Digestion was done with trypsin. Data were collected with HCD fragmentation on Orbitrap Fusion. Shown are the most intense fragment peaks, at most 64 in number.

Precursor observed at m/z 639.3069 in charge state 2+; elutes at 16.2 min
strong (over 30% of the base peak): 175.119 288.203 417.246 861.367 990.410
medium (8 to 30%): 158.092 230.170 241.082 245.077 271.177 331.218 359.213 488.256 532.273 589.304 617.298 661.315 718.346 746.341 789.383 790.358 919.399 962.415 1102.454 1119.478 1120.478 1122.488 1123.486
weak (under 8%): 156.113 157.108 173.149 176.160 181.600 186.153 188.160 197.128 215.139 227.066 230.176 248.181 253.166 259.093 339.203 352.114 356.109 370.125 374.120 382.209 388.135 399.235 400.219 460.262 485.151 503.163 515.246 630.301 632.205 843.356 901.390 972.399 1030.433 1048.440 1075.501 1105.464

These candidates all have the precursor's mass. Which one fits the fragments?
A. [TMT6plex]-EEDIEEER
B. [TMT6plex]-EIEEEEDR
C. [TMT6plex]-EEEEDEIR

Option C.

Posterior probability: 0.99
Identified fragments: 861.367 = b5 | 288.203 = y2 | 175.119 = y1 | 990.410 = b6 | 417.246 = y3 | 617.298 = b3 | 230.170 = cleaved tag | 488.256 = b2 | 746.341 = b4 | 962.415 = a6 | 158.092 = y1-NH3 | 359.213 = b1 | 919.399 = y7 | 532.273 = y4 | 790.358 = y6 | 661.315 = y5 | 271.177 = y2-NH3 | 331.218 = a1 | 589.304 = a3 | 241.082 = EE-H2O internal | 245.077 = ED internal | 718.346 = a4 | 259.093 = EE internal | 399.235 = y3-H2O | 356.109 = EED-H2O internal | 460.262 = a2 | 843.356 = b5-H2O | 374.120 = EED internal | 901.390 = y7-H2O | 370.125 = EEE-H2O internal | 515.246 = y4-NH3 | 630.301 = precursor-H2O^2+ | 503.163 = EEED internal | 972.399 = b6-H2O | 227.066 = ED-H2O internal | 400.219 = y3-NH3 | 157.108 = y1-H2O | 388.135 = EEE internal